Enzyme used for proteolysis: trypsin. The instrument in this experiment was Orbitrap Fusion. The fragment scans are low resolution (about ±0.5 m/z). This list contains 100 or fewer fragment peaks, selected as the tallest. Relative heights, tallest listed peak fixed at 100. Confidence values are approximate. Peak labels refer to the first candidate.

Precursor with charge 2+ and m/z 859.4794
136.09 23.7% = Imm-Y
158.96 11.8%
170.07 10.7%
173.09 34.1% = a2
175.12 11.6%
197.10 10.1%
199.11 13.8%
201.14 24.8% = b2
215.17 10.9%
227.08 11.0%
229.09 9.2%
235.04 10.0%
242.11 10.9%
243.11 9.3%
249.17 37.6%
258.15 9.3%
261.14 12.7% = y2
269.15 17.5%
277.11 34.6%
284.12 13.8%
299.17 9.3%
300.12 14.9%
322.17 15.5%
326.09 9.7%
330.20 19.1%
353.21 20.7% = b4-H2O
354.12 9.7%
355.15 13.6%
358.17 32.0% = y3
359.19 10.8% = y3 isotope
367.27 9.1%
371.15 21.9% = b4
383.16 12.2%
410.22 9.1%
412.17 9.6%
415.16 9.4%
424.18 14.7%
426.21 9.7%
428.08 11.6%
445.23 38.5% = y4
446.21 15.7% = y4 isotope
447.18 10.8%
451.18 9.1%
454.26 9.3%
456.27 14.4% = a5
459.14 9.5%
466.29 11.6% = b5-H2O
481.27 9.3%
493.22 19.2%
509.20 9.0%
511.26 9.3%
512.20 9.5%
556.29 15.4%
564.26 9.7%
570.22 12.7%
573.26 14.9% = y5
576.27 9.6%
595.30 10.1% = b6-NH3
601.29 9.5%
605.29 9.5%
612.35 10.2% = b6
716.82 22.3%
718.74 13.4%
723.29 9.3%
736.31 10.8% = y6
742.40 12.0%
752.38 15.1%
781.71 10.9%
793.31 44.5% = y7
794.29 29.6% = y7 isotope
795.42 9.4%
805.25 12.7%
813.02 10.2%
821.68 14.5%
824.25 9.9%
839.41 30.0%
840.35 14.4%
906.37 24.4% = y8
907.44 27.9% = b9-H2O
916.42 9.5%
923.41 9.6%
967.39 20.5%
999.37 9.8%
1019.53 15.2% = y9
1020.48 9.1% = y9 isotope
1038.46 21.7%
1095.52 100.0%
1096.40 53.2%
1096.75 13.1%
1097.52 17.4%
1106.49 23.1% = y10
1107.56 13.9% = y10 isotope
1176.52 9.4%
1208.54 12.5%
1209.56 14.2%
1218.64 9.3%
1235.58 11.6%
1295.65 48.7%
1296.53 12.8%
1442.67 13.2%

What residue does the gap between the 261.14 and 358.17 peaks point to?
The residue matching the gap of 97.03 is proline (P), residue mass 97.05.

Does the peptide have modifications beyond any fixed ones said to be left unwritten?
No, none to report.

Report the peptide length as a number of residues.
Residue count: 16.

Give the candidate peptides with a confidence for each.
{"SILGLQSLIGYQSPNK": 0.99}

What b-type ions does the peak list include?
b2, b4 and b6.

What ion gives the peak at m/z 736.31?
That's y6 at m/z 736.31, in other words the last 6 residues (YQSPNK), charge 1+.

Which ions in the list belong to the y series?
y2, y3, y4, y5, y6, y7, y8, y9 and y10.

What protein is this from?
PAP fibrillin (Tery_4591, Q10W07), residues 127 to 142.